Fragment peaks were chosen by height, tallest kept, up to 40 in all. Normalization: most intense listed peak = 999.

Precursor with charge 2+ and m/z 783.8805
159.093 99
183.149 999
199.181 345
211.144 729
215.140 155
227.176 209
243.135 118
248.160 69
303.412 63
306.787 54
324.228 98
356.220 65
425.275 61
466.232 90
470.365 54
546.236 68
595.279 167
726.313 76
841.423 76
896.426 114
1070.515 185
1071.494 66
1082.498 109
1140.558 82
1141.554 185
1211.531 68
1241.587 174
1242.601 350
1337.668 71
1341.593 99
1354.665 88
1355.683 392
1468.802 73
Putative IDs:
1) ILEEWGLMGFDEK - 0.99
Elemental formula: C72H107N15O22S; Calculated mass: 1565.7436 Da; Bond coverage: 6 of 12; Precursor neutral mass: 1565.746 Da; Order not shown by the fragments: G6-L7, G9-K13
Peak labels: 199.18 is a2; 227.18 is b2; 595.28 is y5; 896.43 is y8; 1082.50 is y9; 159.09 is Imm-W; 726.31 is y6; 1211.53 is y10; 356.22 is b3

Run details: Biotin labelling (50 µM); streptavidin bead enrichment; SP3 tryptic digestion; nanoLC on HSS-T3 C18 with a 40-min gradient; Orbitrap Exploris 480 positive-mode DDA Top10; label-free quantification in MaxQuant; three technical replicates. Sample details: organism: Plasmodium falciparum; strain: NF54; extract: streptavidin pull-down of biotinylated proteins; method: nanoLC-MS/MS Orbitrap Exploris 480 DDA positive mode. Proteins were proteolysed with trypsin. Acquired with HCD fragmentation.